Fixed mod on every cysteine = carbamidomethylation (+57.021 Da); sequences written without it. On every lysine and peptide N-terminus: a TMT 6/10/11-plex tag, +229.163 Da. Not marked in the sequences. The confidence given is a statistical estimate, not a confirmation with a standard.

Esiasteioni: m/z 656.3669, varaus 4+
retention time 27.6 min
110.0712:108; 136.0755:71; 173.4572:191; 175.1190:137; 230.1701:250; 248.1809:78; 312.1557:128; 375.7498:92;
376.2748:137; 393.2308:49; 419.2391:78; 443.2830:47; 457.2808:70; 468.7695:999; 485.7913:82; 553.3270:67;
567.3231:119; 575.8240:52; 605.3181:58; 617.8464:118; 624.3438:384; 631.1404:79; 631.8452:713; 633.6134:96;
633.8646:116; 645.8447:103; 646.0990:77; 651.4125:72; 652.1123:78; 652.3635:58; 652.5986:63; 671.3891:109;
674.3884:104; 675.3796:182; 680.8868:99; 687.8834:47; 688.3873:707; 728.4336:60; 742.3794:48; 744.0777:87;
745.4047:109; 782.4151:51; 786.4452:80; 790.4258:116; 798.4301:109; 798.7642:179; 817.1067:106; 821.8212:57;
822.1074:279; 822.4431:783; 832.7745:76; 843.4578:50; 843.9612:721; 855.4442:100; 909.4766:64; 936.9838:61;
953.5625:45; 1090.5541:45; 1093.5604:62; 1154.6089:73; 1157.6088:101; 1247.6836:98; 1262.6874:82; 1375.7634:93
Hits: {"YKYGYEIPVDMLCKR": "99%"}
Theoretical neutral mass: 2621.4318 Da; Error: +2.5 ppm; Bonds covered: 12 of 14; Organism: Homo sapiens; Observed mass: 2621.438 Da; Order not shown by the fragments: L12-K14
Fragment matches: 136.0755 (immonium Y); 175.1190 (y1); 230.1701 (whole tag); 312.1557 (PVD internal); 375.7498 (b2^2); 393.2308 (b1); 457.2808 (b3^2); 468.7695 (y5^2); 485.7913 (b4^2); 567.3231 (b5^2); 575.8240 (y7^2); 624.3438 (y8^2); 631.8452 (b6^2); 652.1123 (precursor-NH3^4); 652.3635 (precursor-NH3^4 iso1); 675.3796 (y3-NH3); 680.8868 (y9^2); 688.3873 (b7^2); 744.0777 (y14^3); 745.4047 (y10^2); 786.4452 (b9^2); 843.9612 (b10^2); 855.4442 (y12^2); 909.4766 (b11^2); 936.9838 (y13^2); 1247.6836 (y8); 1262.6874 (b6); 1375.7634 (b7)

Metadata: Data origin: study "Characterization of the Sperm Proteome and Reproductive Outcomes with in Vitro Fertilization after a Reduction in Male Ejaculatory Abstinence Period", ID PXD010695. The sample was prepared from Homo sapiens. Sample conditions: material: sperm from semen; clinical group: normal. enzyme=trypsin. Acquisition: HCD on Orbitrap Fusion.